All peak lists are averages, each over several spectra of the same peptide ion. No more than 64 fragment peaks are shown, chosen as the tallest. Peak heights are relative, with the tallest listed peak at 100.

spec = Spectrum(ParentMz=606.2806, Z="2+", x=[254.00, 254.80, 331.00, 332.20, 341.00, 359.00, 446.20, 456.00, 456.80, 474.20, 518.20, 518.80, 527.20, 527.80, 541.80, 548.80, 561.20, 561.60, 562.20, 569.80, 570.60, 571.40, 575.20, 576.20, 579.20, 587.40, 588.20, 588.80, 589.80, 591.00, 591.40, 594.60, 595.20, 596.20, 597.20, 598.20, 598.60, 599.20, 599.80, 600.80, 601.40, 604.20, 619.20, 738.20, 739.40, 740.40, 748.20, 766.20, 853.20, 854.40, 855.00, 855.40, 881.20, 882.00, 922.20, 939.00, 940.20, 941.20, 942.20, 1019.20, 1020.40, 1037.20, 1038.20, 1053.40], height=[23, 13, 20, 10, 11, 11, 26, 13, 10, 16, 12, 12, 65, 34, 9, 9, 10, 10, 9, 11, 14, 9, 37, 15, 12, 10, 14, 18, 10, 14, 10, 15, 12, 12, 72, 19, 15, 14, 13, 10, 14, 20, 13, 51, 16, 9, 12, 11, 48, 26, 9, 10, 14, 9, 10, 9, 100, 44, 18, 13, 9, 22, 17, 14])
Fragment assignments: 331.00 is y3+, 446.20 is y4+, 575.20 is y5+, 738.20 is y6+, 853.20 is y7+, 940.20 is y8+, 1053.40 is y9+, 527.20 is y9++, 359.00 is b4+, 474.20 is b5+, 766.20 is b7+, 881.20 is b8+, 1037.20 is b10+, 254.00 is b3-H2O+, 341.00 is b4-H2O+, 456.00 is b5-H2O+, 619.20 is b6-H2O+, 748.20 is b7-H2O+, 1019.20 is b10-H2O+, 597.20 is parent-H2O++, 576.20 is y5+ isotope, 941.20 is y8+ isotope, 1038.20 is b10+ isotope
Potential peptides:
1) ASISDYEDGVR (confidence 0.99)
Share of listed intensity explained: 56%; Cleavages seen: 8 of 10

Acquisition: Sample: Danio rerio. The data were collected using CID fragmentation. The fragment scans are low resolution (about ±0.5 m/z).